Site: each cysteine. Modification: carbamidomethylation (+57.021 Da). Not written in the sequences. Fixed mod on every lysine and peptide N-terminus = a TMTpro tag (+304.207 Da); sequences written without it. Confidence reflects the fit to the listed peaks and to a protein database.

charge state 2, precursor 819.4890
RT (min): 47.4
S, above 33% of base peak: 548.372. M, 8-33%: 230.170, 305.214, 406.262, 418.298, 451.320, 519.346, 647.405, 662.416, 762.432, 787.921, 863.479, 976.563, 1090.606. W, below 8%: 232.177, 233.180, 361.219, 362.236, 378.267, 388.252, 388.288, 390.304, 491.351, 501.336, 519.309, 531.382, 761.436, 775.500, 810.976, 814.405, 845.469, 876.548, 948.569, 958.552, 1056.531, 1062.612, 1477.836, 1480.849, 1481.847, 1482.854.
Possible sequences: {"TIQDTLNPK": "60%", "TLQDTLNPK": "35%"}
The sequence fits with Ile and with Leu.
Observed mass: 1636.963 Da
Annotation for the leading candidate:
451.320,y(1)
548.372,y(2)
662.416,y(3)
775.500,y(4)
388.252,y(4)^2+
876.548,y(5)
406.262,b(1)
519.346,b(2)
647.405,b(3)
762.432,b(4)
863.479,b(5)
976.563,b(6)
1090.606,b(7)
501.336,b(2)-H2O
845.469,b(5)-H2O
958.552,b(6)-H2O
378.267,a(1)
491.351,a(2)
948.569,a(6)
1062.612,a(7)
810.976,prec-NH3^2+
305.214,whole tag

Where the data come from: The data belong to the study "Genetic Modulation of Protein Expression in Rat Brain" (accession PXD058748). Origin (species): Rattus norvegicus. Sample conditions: material: whole brain. Enzymatic digestion was performed using trypsin. MS instrument: Orbitrap Fusion | fragmentation: HCD.